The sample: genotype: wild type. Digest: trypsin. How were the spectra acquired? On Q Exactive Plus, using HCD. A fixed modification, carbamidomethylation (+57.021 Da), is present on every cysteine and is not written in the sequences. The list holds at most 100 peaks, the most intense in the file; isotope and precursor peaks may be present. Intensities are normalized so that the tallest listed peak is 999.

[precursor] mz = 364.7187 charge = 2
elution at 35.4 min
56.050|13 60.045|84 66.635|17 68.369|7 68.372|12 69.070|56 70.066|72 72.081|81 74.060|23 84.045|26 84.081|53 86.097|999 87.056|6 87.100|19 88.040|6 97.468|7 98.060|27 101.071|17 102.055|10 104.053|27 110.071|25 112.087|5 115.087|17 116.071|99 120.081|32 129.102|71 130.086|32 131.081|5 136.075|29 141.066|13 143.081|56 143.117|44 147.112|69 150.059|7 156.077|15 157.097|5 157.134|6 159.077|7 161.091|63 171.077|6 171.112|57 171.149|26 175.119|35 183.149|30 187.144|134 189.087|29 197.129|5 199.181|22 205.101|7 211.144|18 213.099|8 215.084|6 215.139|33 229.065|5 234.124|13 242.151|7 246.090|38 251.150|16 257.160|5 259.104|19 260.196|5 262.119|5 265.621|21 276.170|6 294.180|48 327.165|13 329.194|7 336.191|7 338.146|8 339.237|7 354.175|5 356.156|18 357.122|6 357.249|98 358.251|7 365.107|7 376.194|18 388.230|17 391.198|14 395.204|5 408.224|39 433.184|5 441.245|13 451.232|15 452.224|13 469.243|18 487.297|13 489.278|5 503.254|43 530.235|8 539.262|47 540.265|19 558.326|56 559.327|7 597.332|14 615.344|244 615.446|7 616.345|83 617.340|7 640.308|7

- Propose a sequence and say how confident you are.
  IGGGSPIK - 0.99

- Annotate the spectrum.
  60.045 -> immonium S, 70.066 -> immonium P, 84.081 -> immonium K-NH3, 86.097 -> immonium L/I, 87.100 -> immonium L/I iso1, 129.102 -> y1-H2O, 130.086 -> y1-NH3, 143.117 -> a2, 147.112 -> y1, 171.112 -> b2, 183.149 -> internal PI-CO, 211.144 -> internal PI, 242.151 -> y5-H2O 2+, 259.104 -> internal GGGS, 260.196 -> y2, 339.237 -> y3-H2O, 354.175 -> b5-H2O, 357.249 -> y3, 358.251 -> y3 iso1, 441.245 -> a6, 451.232 -> b6-H2O, 469.243 -> b6, 558.326 -> y6, 559.327 -> y6 iso1, 597.332 -> y7-H2O, 615.344 -> y7, 616.345 -> y7 iso1

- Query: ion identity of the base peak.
  At m/z 86.097: immonium L/I, corresponding to the immonium ion of leucine or isoleucine.